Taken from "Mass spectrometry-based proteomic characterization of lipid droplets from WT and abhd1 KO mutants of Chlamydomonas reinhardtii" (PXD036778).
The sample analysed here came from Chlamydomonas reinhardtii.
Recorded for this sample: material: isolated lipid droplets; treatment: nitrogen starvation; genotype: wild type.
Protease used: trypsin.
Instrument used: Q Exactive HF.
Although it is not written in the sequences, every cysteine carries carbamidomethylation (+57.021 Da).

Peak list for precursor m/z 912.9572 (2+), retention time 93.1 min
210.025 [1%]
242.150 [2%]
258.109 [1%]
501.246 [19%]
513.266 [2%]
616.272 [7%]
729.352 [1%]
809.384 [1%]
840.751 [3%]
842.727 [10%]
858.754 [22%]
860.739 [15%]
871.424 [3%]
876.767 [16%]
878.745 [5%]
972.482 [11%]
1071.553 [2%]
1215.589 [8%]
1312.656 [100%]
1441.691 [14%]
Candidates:
* AALQEPGSVTAALN(+0.98)YYR (confidence 99%)
Formula: C81H125N21O27 | Mass error: -3.0 ppm | Intensity explained: 70% | Protein's organism: Chlamydomonas reinhardtii | Measured neutral mass: 1823.900 Da
Fragment assignments: 242.150 int LQ, 258.109 int QE, 501.246 y(3)+, 513.266 b(5)+, 616.272 y(4)+, 729.352 y(5)+, 871.424 y(7)+, 972.482 y(8)+, 1071.553 y(9)+, 1215.589 y(11)+, 1312.656 y(12)+, 1441.691 y(13)+